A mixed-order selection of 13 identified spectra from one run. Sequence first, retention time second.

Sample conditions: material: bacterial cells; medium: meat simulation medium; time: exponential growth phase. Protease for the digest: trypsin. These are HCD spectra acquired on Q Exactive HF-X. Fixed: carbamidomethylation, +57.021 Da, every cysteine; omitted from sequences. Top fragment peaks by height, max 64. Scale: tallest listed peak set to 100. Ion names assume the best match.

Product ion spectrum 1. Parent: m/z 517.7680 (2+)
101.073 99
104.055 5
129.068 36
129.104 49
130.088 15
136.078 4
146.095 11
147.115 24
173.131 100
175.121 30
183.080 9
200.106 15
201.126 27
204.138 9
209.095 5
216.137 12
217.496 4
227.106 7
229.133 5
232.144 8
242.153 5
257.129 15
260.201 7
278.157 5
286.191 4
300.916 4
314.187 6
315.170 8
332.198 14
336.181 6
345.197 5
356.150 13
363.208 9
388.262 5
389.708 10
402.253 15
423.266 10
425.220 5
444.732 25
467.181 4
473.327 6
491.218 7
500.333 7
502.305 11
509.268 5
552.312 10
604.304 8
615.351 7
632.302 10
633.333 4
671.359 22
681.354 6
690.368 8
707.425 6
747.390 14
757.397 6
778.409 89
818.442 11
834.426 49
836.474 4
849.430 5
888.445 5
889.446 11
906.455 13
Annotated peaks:
y1	147.12
y2	260.20
y3	423.27
y4	552.31
y5	681.35
y6	778.41
y6²⁺	389.71
b2	129.07
b3	257.13
y1-H2O	129.10
y1-NH3	130.09
y7-NH3	889.45
y7-H2O²⁺	444.73
a2	101.07
a3	229.13
int PEE	356.15
int PEEYI	632.30
imm Y	136.08
Sequence: GAQPEEYIK, probability 99%
Another precursor seems to contribute: KGPMTEIMK (2+, m/z 517.78): y2 278.16, b7 757.40, y7 849.43, b8 888.45, y8 906.46
Retention time: 34.1 min

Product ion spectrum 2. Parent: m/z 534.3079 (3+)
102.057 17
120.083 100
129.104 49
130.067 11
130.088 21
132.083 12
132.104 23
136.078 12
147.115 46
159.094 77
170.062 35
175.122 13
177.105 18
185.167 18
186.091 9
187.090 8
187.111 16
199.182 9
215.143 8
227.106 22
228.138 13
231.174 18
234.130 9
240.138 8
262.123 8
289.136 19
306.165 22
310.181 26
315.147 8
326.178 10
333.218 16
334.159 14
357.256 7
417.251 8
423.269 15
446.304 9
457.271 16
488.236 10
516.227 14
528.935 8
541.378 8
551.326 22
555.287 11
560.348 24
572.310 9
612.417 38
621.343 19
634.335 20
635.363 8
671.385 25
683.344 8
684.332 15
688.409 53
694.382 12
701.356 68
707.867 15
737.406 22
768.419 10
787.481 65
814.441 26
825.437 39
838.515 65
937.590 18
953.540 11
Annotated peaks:
y1	147.12
y3	333.22
y4	446.30
y5	560.35
y6	688.41
y7	787.48
b5	572.31
b6	701.36
b7	814.44
y1-H2O	129.10
y1-NH3	130.09
y4-NH3²⁺	215.14
y6-NH3	671.39
b2-NH3	227.11
b5-NH3	555.29
b6-H2O	683.34
b6-NH3	684.33
imm E	102.06
Sequence: KDTLNEIVQNLSVK, probability 99%
Retention time: 53.5 min

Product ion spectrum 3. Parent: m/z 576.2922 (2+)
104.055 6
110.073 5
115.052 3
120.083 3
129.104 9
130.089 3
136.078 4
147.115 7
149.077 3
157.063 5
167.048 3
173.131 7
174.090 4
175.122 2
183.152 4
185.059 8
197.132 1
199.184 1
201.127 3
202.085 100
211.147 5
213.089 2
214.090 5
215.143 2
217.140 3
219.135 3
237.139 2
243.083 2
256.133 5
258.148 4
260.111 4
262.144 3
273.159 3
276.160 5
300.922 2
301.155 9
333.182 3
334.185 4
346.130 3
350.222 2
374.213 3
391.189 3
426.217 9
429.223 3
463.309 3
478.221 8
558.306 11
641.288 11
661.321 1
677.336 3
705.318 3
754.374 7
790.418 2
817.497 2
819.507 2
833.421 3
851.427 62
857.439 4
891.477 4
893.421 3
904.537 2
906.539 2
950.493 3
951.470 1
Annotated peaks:
y1	147.12
y2	276.16
y3	391.19
y4	478.22
y5	641.29
y6	754.37
y7	851.43
y7²⁺	426.22
y8	950.49
b2	202.09
b3	301.16
y1-H2O	129.10
y1-NH3	130.09
y2-H2O	258.15
y7-H2O	833.42
b2-NH3	185.06
a2	174.09
a3	273.16
int PL-CO	183.15
int VP	197.13
int PL	211.15
int PLY	374.21
int PLYSDE	705.32
imm Y	136.08
Sequence: SNVPLYSDEK, probability 99%
Retention time: 34.5 min

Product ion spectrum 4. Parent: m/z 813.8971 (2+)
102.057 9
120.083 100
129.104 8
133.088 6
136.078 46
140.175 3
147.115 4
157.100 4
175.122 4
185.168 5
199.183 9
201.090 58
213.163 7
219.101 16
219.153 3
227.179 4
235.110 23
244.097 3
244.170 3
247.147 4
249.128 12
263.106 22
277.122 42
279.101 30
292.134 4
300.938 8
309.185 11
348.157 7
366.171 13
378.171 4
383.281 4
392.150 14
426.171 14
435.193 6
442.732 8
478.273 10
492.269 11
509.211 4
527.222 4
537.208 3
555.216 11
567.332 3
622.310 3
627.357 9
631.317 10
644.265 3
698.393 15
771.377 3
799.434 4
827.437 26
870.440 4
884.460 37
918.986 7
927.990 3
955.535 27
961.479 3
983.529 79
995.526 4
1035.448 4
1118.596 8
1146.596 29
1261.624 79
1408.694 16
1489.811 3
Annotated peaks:
y2	219.10
y3	366.17
y5	644.27
b2	227.18
b3	383.28
b5	627.36
b6	698.39
b7	827.44
b8	884.46
b8²⁺	442.73
b9	983.53
b9²⁺	492.27
b10	1146.60
b11	1261.62
b11²⁺	631.32
b12	1408.69
y2-H2O	201.09
y3-H2O	348.16
b11-H2O²⁺	622.31
a2	199.18
a9	955.54
a10	1118.60
int GV-CO	129.10
int GV	157.10
int DF-CO	235.11
int FE-CO	249.13
int DF	263.11
int FE	277.12
int YD	279.10
int VYD	378.17
int DFE	392.15
int YDF	426.17
int GVYD	435.19
int YDFE	555.22
imm E	102.06
imm F	120.08
imm Y	136.08
Sequence: IIRDEAEGVYDFEA, probability 99%
Retention time: 48.9 min

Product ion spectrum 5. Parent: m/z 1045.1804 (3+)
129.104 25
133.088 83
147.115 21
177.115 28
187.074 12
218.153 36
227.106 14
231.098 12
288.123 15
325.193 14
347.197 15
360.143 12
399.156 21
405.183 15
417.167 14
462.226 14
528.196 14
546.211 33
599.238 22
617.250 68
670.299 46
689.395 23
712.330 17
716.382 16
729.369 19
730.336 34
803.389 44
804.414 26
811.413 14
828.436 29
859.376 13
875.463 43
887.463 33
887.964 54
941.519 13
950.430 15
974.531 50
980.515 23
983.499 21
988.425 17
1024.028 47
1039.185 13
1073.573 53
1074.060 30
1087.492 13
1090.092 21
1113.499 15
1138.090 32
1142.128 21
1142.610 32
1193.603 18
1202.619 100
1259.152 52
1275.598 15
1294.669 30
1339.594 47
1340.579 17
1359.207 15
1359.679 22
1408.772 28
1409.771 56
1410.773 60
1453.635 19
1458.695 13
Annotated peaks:
y1	147.12
y2	218.15
y3	347.20
y4	462.23
y6	689.40
y7	804.41
y8	875.46
y9	974.53
y13²⁺	716.38
y18²⁺	980.52
y19²⁺	1024.03
y20²⁺	1073.57
y21²⁺	1138.09
y22²⁺	1202.62
y23²⁺	1259.15
y24²⁺	1294.67
y25²⁺	1359.21
b2	187.07
b3	288.12
b4	417.17
b5	546.21
b6	617.25
b7	730.34
b8	859.38
b9	988.43
b10	1087.49
y1-H2O	129.10
y22-H2O²⁺	1193.60
b4-H2O	399.16
b5-H2O	528.20
b6-H2O	599.24
b7-H2O	712.33
precursor-H2O³⁺	1039.19
int TEE	360.14
Sequence: ADTEEAIEEVSGKVEDTQEVVADKVDEAK, probability 99%
Retention time: 54.8 min

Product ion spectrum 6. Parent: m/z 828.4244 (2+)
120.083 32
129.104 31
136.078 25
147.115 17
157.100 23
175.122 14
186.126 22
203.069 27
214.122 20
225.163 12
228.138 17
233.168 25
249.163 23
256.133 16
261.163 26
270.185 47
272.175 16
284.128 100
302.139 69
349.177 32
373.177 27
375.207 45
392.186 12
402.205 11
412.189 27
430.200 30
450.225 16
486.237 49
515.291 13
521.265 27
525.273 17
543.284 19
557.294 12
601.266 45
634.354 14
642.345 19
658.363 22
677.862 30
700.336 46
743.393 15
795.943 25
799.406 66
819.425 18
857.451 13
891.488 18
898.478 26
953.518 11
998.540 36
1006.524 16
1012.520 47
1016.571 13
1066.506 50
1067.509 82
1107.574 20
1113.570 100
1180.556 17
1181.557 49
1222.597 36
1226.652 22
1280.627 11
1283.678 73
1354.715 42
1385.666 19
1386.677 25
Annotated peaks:
y1	147.12
y3	349.18
y4	486.24
y5	601.27
y6	700.34
y7	799.41
y8	898.48
y9	1012.52
y10	1113.57
y10²⁺	557.29
y11	1226.65
y12	1283.68
y12²⁺	642.35
y13	1354.72
y13²⁺	677.86
b2	203.07
b3	302.14
b4	373.18
b5	430.20
b6	543.28
b9	857.45
y1-H2O	129.10
b3-H2O	284.13
b5-H2O	412.19
b6-H2O	525.27
a5	402.21
a6	515.29
precursor-H2O²⁺	819.43
int NV-CO	186.13
int NV	214.12
int VAG	228.14
Sequence: DSVAGLTNVVVDHSDK, probability 99%
Retention time: 44.9 min

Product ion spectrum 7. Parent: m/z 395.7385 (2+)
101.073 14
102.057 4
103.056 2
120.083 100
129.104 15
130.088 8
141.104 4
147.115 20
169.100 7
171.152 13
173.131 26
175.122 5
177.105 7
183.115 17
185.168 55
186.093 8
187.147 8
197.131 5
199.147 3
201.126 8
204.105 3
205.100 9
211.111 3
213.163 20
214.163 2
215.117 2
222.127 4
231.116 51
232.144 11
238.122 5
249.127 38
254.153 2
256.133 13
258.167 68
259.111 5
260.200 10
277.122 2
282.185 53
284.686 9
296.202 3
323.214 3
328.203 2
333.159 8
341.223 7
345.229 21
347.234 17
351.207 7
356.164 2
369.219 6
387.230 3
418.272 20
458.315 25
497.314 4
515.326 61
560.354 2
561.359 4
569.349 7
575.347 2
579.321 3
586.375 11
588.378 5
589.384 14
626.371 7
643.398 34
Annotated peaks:
y1	175.12
y2	232.14
y3	345.23
y4	458.32
y5	586.38
y6	643.40
b2	205.10
b3	333.16
y2-NH3	215.12
y3-NH3	328.20
y5-NH3	569.35
y6-NH3	626.37
a2	177.11
imm Q	101.07
imm F	120.08
Sequence: FGQILGR, probability 99%
Retention time: 40.6 min

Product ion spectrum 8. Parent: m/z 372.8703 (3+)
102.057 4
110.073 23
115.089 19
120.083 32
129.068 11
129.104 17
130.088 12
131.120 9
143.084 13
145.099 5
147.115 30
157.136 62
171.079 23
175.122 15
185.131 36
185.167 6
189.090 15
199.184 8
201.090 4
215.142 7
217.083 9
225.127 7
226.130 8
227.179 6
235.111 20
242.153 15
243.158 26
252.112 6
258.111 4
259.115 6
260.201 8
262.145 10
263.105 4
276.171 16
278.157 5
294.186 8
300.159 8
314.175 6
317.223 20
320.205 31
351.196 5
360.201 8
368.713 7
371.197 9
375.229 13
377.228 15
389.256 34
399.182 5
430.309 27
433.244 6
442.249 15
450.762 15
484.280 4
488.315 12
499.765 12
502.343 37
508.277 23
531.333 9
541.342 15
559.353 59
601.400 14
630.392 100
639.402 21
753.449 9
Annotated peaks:
y1	175.12
y2	276.17
y3	389.26
y4	502.34
y5	639.40
y5²⁺	320.21
y6	753.45
y6²⁺	377.23
y7²⁺	450.76
y8²⁺	508.28
b2	217.08
y4-NH3²⁺	243.16
y6-NH3²⁺	368.71
y7-NH3²⁺	442.25
y8-NH3²⁺	499.77
a2	189.09
int FNH	399.18
imm H	110.07
imm F	120.08
Sequence: TDFNHLITR, probability 99%
Retention time: 40.6 min

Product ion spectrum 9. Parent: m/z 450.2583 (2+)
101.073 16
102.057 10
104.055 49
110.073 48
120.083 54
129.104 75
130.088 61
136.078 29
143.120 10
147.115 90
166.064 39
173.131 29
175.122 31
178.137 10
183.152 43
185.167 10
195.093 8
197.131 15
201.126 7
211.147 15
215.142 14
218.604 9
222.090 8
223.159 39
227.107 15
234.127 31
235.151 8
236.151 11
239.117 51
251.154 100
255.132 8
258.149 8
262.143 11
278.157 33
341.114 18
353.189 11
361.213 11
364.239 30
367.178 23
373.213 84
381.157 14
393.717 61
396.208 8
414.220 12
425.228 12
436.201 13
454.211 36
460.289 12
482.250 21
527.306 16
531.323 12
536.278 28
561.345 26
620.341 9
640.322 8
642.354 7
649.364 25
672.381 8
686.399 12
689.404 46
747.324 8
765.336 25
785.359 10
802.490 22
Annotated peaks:
y1	147.12
y3	373.21
y4	536.28
y5	649.36
y6²⁺	393.72
b2	251.15
b3	364.24
b4	527.31
y1-H2O	129.10
y1-NH3	130.09
y2-H2O	258.15
a2	223.16
int HIY	414.22
imm E	102.06
imm H	110.07
imm Y	136.08
Sequence: LHIYPEK, probability 99%
Retention time: 32.4 min

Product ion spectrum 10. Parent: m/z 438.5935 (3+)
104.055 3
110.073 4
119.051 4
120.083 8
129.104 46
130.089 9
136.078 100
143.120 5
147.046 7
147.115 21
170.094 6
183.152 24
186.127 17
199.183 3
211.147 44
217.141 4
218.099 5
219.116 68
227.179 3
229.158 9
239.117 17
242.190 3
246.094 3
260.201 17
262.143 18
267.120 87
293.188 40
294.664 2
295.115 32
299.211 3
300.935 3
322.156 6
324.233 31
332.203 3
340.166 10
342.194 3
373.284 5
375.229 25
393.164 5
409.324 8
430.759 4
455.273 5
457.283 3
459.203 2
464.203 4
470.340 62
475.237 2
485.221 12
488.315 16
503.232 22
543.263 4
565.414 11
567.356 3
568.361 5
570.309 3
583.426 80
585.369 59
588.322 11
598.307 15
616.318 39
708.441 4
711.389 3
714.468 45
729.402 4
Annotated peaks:
y1	147.12
y2	262.14
y3	375.23
y4	488.32
y5	585.37
y5²⁺	293.19
b2	239.12
b3	340.17
b4	503.23
b5	616.32
b6	729.40
y1-H2O	129.10
y1-NH3	130.09
y5-H2O	567.36
b3-H2O	322.16
b4-H2O	485.22
b5-H2O	598.31
b6-H2O	711.39
a4	475.24
a5	588.32
int LLP	324.23
imm H	110.07
imm Y	136.08
Sequence: THTYLLPLLDK, probability 99%
Retention time: 54.0 min

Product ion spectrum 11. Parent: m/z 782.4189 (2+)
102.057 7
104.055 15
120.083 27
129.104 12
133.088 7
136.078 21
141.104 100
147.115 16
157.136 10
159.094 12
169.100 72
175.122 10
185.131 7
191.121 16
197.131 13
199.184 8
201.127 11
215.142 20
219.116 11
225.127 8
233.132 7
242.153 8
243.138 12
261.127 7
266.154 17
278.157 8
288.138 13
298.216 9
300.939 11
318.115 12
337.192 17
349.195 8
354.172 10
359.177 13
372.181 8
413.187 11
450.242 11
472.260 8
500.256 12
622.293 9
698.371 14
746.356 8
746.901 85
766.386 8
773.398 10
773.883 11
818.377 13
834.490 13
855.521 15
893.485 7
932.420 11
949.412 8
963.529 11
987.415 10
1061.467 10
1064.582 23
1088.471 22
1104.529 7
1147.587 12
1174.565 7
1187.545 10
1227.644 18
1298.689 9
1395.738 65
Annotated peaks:
y1	147.12
y2	278.16
y3	349.20
y4	450.24
y8	834.49
y9	963.53
y10	1064.58
y11	1227.64
y12	1298.69
y13	1395.74
y13²⁺	698.37
y14²⁺	746.90
b2	169.10
b3	266.15
b4	337.19
b5	500.26
y1-H2O	129.10
y2-NH3	261.13
a2	141.10
a5	472.26
int TL-H2O	197.13
int TL	215.14
imm E	102.06
imm M	104.06
imm Y	136.08
Sequence: APPAYTEGTLITAMK, probability 99%
Retention time: 50.4 min

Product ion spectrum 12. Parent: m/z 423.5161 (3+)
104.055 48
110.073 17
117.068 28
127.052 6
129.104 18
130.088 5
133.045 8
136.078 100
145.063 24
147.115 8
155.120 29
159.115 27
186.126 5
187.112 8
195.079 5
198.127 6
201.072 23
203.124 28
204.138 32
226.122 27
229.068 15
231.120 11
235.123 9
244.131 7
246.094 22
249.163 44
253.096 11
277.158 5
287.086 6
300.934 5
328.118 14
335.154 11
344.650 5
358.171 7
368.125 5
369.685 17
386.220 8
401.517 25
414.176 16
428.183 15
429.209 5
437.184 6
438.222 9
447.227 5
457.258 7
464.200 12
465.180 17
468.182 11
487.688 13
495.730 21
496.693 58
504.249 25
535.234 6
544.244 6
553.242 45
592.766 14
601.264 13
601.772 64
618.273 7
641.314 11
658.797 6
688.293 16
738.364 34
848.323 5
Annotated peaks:
y2	335.15
y3	464.20
y4	601.26
y5	688.29
y5²⁺	344.65
y6	848.32
y7²⁺	468.18
y8²⁺	496.69
y9²⁺	553.24
b2	277.16
y8-H2O²⁺	487.69
a2	249.16
imm H	110.07
imm C(cam)	133.05
imm Y	136.08
Sequence: YLGSCSHECR, probability 99%
Retention time: 23.5 min

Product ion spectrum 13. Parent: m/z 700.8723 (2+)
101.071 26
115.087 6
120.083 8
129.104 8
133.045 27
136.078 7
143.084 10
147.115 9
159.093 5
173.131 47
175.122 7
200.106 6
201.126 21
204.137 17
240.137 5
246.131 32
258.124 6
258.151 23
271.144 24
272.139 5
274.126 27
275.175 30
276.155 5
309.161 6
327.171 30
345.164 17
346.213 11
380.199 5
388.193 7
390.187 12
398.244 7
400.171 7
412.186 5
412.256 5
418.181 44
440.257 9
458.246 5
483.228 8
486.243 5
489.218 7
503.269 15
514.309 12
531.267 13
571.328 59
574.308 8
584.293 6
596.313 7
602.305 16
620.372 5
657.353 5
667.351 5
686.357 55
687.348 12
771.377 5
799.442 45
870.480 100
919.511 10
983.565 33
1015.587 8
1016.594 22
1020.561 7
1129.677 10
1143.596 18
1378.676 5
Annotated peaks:
y1	147.12
y2	204.14
y3	275.18
y4	346.21
y6	514.31
y7	571.33
y8	686.36
y9	799.44
y10	870.48
y11	983.57
y12	1143.60
y14²⁺	657.35
b3	258.15
b4	418.18
b5	531.27
b6	602.31
y1-H2O	129.10
b3-H2O	240.14
b4-H2O	400.17
b6-H2O	584.29
a4	390.19
a5	503.27
a6	574.31
int AA-CO	115.09
int AA	143.08
int AAG	200.11
int IC-CO	246.13
int AAAG	271.14
int IC	274.13
int CIA	345.16
int ICIA	458.25
imm C(cam)	133.05
Sequence: SGICIAIDGPAAAGK, probability 99%
Retention time: 47.0 min